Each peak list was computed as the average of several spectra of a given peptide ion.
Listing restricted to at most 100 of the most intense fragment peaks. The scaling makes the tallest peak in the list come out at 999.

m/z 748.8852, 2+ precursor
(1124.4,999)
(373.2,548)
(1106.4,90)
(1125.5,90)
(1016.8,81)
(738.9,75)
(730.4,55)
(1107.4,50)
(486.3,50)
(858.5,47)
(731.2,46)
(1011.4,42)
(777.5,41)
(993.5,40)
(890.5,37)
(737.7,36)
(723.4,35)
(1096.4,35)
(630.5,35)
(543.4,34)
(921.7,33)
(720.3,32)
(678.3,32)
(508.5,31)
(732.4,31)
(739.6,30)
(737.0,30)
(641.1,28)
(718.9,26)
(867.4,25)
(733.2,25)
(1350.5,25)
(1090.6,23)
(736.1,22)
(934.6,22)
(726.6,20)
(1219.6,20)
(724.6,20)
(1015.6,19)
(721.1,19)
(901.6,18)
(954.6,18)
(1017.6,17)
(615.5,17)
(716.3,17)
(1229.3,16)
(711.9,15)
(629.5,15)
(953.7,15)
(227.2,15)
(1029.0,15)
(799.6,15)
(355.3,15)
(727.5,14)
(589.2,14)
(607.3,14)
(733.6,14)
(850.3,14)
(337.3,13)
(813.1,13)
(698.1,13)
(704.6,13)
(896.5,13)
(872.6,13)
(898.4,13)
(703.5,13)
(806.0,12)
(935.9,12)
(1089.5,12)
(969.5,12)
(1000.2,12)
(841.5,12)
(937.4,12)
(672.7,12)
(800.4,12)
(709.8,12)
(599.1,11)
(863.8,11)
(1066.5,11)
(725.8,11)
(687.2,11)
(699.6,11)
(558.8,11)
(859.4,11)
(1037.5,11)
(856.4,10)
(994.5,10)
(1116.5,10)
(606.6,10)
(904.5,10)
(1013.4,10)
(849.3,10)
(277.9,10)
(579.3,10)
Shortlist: {"NYESILFSGIPEK": "99%"}
Modifications: none | Chemical formula: C69H105N15O22 | Monoisotopic mass: 1495.7559 Da | From protein: Vitellogenin-1 (VTG1, P87498) | Order not shown by the fragments: N1-Y2, S4-I5, P11-E12
Explained peaks: 373.2: y3+ | 486.3: y4+ | 543.4: y5+ | 630.5: y6+ | 720.3: b6+ | 777.5: y7+ | 867.4: b7+ | 890.5: y8+ | 993.5: b9-H2O+ | 1011.4: b9+ | 1090.6: y10+ | 1106.4: b10-H2O+ | 1124.4: b10+ | 1125.5: b10+ M+1 | 1219.6: y11+ | 1350.5: b12+

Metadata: Organism of origin: Gallus gallus. Fragmentation technique: CID. Fragment m/z values are accurate only to about 0.5.